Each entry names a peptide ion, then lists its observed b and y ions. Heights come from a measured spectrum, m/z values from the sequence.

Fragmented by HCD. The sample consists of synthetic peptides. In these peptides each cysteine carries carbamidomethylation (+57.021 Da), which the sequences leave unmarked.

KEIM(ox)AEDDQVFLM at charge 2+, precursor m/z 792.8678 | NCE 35
  150.058	470 y1
  258.145	70 b2
  263.142	879 y2
  359.676	40 b6²⁺
  371.229	200 b3
  410.211	50 y3
  417.189	60 b7²⁺
  474.703	190 b8²⁺
  518.264	230 b4
  538.732	450 b9²⁺
  588.266	260 b10²⁺
  589.301	180 b5
  718.344	300 b6
  833.371	220 b7
  948.398	270 b8
  1076.456	999 b9
  1175.525	729 b10
  1322.593	220 b11

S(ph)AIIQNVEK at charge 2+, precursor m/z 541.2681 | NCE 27
  147.113	50 y1
  239.043	30 b2
  276.155	40 y2
  352.127	230 b3
  365.708	40 y6²⁺
  375.224	20 y3
  422.250	90 y7²⁺
  489.267	110 y4
  617.325	330 y5
  730.409	999 y6
  843.493	130 y7
  914.531	30 y8

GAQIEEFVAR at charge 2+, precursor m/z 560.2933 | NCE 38
  129.066	370 b2
  175.119	659 y1
  246.156	170 y2
  257.124	769 b3
  311.171	20 y5²⁺
  345.224	120 y3
  370.208	10 b4
  432.235	40 y7²⁺
  492.293	340 y4
  621.336	390 y5
  750.378	779 y6
  863.462	999 y7
  991.521	30 y8